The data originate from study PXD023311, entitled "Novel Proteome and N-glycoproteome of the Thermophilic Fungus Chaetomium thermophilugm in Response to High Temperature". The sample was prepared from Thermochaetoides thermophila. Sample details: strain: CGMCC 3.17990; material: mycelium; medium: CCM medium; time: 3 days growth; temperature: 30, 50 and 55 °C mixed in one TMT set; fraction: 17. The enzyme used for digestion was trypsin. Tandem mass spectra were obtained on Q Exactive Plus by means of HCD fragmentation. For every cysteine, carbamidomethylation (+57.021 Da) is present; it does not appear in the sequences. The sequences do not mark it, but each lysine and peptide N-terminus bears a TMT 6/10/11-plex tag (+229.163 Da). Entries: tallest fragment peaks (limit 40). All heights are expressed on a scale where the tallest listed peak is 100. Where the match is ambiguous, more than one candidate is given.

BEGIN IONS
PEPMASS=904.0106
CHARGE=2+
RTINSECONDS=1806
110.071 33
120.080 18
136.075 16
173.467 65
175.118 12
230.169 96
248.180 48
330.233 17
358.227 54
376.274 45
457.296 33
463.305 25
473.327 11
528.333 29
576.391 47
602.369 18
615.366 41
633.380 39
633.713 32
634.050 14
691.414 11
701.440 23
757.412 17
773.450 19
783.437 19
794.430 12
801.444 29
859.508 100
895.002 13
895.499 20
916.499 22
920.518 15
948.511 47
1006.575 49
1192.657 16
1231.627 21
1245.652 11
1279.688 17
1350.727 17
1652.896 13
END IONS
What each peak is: 376.274 = y1 +K | 463.305 = y2 +S | 576.391 = y3 +I | 691.414 = y4 +D | 859.508 = y6 +PA | 1006.575 = y7 +F | 1192.657 = y8 +W | 1279.688 = y9 +S | 1350.727 = y10 +A | 358.227 = b1 +Q | 457.296 = b2 +V | 528.333 = b3 +A | 615.366 = b4 +S | 801.444 = b5 +W | 948.511 = b6 +F | 1231.627 = b9 +PAD | 783.437 = b5-18 | 330.233 = a1 | 773.450 = a5 | 920.518 = a6 | 895.002 = prec-18^2 | 895.499 = prec-17^2 | 120.080 = immonium F | 230.169 = whole tag
Top hit: QVASWFPADISK
Certainty: firm
Could also be: -
Mods: only the fixed ones
Monoisotopic mass: 1806.0082 Da
Share of listed intensity explained: 67%
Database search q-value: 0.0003
Taxon: Chaetomium thermophilum
Residues whose order the peaks leave open: P7-A8